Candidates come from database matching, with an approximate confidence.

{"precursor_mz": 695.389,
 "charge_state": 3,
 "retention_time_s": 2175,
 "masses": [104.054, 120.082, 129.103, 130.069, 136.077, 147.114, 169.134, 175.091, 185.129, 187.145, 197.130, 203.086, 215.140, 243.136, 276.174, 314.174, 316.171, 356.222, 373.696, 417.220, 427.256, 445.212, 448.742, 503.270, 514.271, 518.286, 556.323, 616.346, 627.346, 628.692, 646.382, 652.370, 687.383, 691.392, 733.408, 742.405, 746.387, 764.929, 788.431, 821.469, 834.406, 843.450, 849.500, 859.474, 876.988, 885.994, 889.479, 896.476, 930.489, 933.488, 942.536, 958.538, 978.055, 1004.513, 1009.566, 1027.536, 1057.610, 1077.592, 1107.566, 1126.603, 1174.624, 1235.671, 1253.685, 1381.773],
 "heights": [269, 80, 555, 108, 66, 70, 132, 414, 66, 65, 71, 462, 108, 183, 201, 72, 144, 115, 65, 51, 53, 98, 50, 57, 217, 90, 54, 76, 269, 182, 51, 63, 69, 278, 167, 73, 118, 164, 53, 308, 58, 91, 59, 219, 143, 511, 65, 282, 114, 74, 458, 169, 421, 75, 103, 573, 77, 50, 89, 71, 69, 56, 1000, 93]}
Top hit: KIDNFQLVVPSTWNLGPR (0.90)
Modified residues: none | Theoretical neutral mass: 2083.1215 Da | Share of listed intensity explained: 18% | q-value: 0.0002 | Observed mass: 2083.145 Da | Order not fixed by the main ion series: K1-Q6, N14-R18
Assignments: y5 = 556.32 | y6 = 742.41 | y7 = 843.45 | y8 = 930.49 | y9 = 1027.54 | y9++ = 514.27 | y10 = 1126.60 | b6 = 746.39 | b6++ = 373.70 | b7 = 859.47 | b8 = 958.54 | b9 = 1057.61 | F immonium = 120.08
Likely interfering peptide: TKGEAAVEIAAGVTTALEQAR (3+), giving y5 = 616.35 | y6 = 687.38 | y7 = 788.43 | y8 = 889.48

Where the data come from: The sample: material: cells; genotype: wild type; treatment: electron donor: ethanol; dose: 20 mM; medium: sulfate basal medium with cobalt and vitamin B12; time: mid-exponential phase. Enzymatic digestion was performed using trypsin. For these measurements the instrument was Orbitrap Exploris 480 and fragmentation was done by HCD.